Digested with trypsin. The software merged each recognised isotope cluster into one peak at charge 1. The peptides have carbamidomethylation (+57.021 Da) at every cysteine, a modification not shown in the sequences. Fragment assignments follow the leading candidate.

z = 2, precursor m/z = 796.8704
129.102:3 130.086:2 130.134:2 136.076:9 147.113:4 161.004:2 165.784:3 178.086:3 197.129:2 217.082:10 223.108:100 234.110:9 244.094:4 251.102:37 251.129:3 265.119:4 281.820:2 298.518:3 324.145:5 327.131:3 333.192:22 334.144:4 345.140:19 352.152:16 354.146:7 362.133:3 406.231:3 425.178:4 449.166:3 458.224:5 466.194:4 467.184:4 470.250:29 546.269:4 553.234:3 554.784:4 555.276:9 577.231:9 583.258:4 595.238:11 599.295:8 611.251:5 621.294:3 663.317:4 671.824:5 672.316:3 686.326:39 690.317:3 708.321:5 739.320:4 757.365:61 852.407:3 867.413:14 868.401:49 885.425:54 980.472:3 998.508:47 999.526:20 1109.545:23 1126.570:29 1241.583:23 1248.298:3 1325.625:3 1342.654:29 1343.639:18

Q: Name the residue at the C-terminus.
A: Residue: lysine (K).

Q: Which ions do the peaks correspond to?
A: 129.102 [y1-H2O] | 130.086 [y1-NH3] | 136.076 [imm Y] | 147.113 [y1] | 217.082 [int TD] | 223.108 [a2] | 244.094 [int DQ] | 251.102 [b2] | 265.119 [int YT] | 324.145 [int HW] | 327.131 [int TDQ-H2O] | 333.192 [y2] | 334.144 [b3-H2O] | 345.140 [int TDQ] | 352.152 [b3] | 425.178 [int ASEH] | 449.166 [b4-H2O] | 458.224 [int TDQL] | 467.184 [b4] | 470.250 [y3] | 554.784 [y9-H2O++] | 555.276 [y9-NH3++] | 577.231 [b5-H2O] | 595.238 [b5] | 599.295 [y4] | 621.294 [y10++] | 663.317 [y11-NH3++] | 671.824 [y11++] | 686.326 [y5] | 690.317 [b6-H2O] | 708.321 [b6] | 757.365 [y6] | 867.413 [y7-H2O] | 868.401 [y7-NH3] | 885.425 [y7] | 998.508 [y8] | 1109.545 [y9-NH3] | 1126.570 [y9] | 1241.583 [y10] | 1325.625 [y11-NH3] | 1342.654 [y11]

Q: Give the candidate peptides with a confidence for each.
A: SYTDQLQASEHWK (99%)

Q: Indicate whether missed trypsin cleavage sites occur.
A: Count: 0.

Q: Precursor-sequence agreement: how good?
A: The calculated value is m/z 796.8706, and the resulting error is -0.3 ppm.